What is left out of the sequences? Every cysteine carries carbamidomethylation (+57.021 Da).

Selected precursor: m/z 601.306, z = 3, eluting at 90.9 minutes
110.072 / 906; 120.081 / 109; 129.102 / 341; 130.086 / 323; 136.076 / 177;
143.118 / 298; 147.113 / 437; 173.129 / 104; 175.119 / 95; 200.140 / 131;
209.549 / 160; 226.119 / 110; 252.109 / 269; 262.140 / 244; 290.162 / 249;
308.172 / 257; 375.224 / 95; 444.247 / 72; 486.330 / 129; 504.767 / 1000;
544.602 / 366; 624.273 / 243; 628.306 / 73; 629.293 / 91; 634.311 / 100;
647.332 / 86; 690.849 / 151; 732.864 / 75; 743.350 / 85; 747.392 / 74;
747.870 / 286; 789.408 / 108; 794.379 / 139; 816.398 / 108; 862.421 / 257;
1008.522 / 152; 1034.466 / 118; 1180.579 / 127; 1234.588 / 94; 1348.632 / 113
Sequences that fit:
1. GIHNSIGDYRWQLDK, 99%
Mods: none | Formula: C80H120N24O24 | Calculated monoisotopic mass: 1800.8907 Da | Matched intensity: 73% | Cleavages seen: 9 of 14 | From protein: Desmoplakin (DSP, P15924) | Taxon: Homo sapiens | Precursor neutral mass: 1800.896 Da
Fragment annotation: y7++ at 504.767, H immonium at 110.072, y1+ at 147.113, y13+++ at 544.602, y1-H2O+ at 129.102, y1-NH3+ at 130.086, a2+ at 143.118, y12++ at 747.870, int(HN) at 252.109, b3+ at 308.172, b3-H2O+ at 290.162, y2+ at 262.140, Y immonium at 136.076, y7+ at 1008.522, y11++ at 690.849, b8+ at 794.379, y9+ at 1180.579, y13++ at 816.398, int(YRWQ) at 634.311, y3+ at 375.224, y10++ at 647.332

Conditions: The sample is from Homo sapiens. Conditions of this sample: material: stimulated saliva; extract: LysC and trypsin digest; method: nano-LC C18 reversed phase, Q Exactive HF, top12 DDA HCD. Proteolytic enzyme: trypsin. Fragmentation: HCD.